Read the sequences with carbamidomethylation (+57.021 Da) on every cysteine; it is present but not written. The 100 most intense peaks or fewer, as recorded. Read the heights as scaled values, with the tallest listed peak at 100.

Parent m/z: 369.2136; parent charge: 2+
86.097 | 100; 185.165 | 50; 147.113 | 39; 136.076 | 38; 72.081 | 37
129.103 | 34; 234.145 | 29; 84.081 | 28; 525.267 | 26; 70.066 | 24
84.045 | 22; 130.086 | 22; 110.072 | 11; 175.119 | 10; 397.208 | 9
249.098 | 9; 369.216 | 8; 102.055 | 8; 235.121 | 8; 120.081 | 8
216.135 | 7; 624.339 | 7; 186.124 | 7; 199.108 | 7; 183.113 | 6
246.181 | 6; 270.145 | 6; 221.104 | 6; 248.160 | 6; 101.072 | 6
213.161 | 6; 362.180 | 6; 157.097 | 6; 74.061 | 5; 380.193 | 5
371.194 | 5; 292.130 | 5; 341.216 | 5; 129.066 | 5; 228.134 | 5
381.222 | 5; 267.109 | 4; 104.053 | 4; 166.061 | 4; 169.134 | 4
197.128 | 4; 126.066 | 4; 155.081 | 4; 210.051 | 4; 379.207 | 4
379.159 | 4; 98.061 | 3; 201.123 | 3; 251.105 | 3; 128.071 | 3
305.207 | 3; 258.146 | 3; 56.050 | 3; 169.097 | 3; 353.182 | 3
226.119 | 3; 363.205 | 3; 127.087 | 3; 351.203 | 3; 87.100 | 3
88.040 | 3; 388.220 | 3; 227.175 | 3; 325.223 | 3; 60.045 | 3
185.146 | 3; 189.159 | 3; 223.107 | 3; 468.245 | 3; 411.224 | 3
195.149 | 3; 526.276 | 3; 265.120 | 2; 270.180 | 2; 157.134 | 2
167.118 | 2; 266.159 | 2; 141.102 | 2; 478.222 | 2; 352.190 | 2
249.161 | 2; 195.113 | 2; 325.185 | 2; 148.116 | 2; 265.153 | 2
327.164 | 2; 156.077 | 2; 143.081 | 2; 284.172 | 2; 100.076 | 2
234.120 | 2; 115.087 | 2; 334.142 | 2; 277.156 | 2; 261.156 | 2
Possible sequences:
- LVGAYSK (very strong, 99%)
Modifications: none
Formula: C34H56N8O10
Calculated mass: 736.4119 Da
Intensity explained: 62%
Bonds covered: 6 of 6
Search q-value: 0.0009
Protein: Signal recognition particle subunit SRP72 (srpa-72, P91240)
Precursor neutral mass: 736.413 Da
Residues the ladder does not order: none
Peak assignments:
m/z 86.097: imm(L/I)
m/z 185.165: a2+
m/z 147.113: y1+
m/z 136.076: imm(Y)
m/z 72.081: imm(V)
m/z 129.103: y1-H2O+
m/z 234.145: y2+
m/z 84.081: imm(K-NH3)
m/z 525.267: y5+
m/z 130.086: y1-NH3+
m/z 397.208: y3+
m/z 369.216: p++
m/z 216.135: y2-H2O+
m/z 624.339: y6+
m/z 101.072: internal GA-CO
m/z 213.161: b2+
m/z 157.097: internal VG
m/z 292.130: internal GAY
m/z 341.216: b4+
m/z 129.066: internal GA
m/z 228.134: internal VGA
m/z 379.159: internal GAYS
m/z 251.105: internal YS
m/z 87.100: imm(L/I) isotope
m/z 60.045: imm(S)
m/z 223.107: internal YS-CO
m/z 468.245: y4+
m/z 195.149: b2-H2O+
m/z 526.276: y5+ isotope
m/z 270.180: b3+
m/z 148.116: y1+ isotope

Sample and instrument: The study covers Caenorhabditis elegans and Homo sapiens. Protease used: trypsin. The measurements used Q Exactive HF as the mass spectrometer and HCD for fragmentation.